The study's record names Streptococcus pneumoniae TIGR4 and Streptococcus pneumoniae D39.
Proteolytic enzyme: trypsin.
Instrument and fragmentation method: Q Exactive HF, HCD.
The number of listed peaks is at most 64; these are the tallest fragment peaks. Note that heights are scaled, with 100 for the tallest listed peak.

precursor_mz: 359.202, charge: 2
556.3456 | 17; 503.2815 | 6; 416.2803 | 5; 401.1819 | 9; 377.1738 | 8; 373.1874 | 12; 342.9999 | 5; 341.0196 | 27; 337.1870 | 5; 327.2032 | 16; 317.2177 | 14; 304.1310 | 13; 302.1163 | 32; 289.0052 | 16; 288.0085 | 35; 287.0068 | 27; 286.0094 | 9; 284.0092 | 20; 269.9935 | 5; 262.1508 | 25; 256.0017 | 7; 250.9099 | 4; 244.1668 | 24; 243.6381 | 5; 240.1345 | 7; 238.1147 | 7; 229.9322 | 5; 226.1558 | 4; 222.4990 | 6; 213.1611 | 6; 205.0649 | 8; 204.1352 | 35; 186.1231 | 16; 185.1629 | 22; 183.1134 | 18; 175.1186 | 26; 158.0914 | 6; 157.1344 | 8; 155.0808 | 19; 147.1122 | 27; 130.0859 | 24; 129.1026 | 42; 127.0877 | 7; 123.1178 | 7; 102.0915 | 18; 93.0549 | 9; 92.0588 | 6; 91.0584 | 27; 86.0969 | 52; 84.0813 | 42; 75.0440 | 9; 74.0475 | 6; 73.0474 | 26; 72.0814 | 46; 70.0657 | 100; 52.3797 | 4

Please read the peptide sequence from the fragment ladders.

Converting the precursor at m/z 359.202 (2+) to neutral mass gives 716.389 Da.

y ladder (C-terminus first), start = water + proton (19.018):
y1 147.1122: +128.0944 = K
y2 204.1352: +57.0230 = G
y3 317.2177: +113.0825 = L/I
y4 416.2803: +99.0626 = V
Gap between the last y ion and the whole peptide (MH+): 301.12 = a gap consistent with D + W

Stepping through the b ions from the N-terminus, beginning from a proton (1.007):
b2 155.0808: +154.0735 = a gap consistent with G + P
b3 302.1163: +147.0355 = M(+15.99)
b4 401.1819: +99.0656 = V
Whole peptide (MH+, less water) minus the last b ion: 298.20 = a gap of unknown composition

The steps fix (154.0735 Da)M[+15.9949]VLGK, where a mass stands for residues that they leave open. L = Leu or Ile.

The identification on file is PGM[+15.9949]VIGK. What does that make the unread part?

154.0735 Da is PG, whose residues add up to 154.074.
Calculated mass 716.389 Da; observed 716.389 Da.

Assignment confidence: 0.98
Ion assignments: y1 +K = 147.1122 | y2 +G = 204.1352 | y3 +I = 317.2177 | y4 +V = 416.2803 | b2 +PG = 155.0808 | b3 +M[+15.9949] = 302.1163 | b4 +V = 401.1819 | y1-18 = 129.1026 | y1-17 = 130.0859 | y2-18 = 186.1231 | y6-64 = 556.3456 | b4-64 = 337.1870 | a2 = 127.0877 | a4 = 373.1874 | precursor-64^2+ = 327.2032 | internal GM[+15.9949]V = 304.1310 | immonium P = 70.0657 | immonium V = 72.0814 | immonium K-17 = 84.0813 | immonium L/I = 86.0969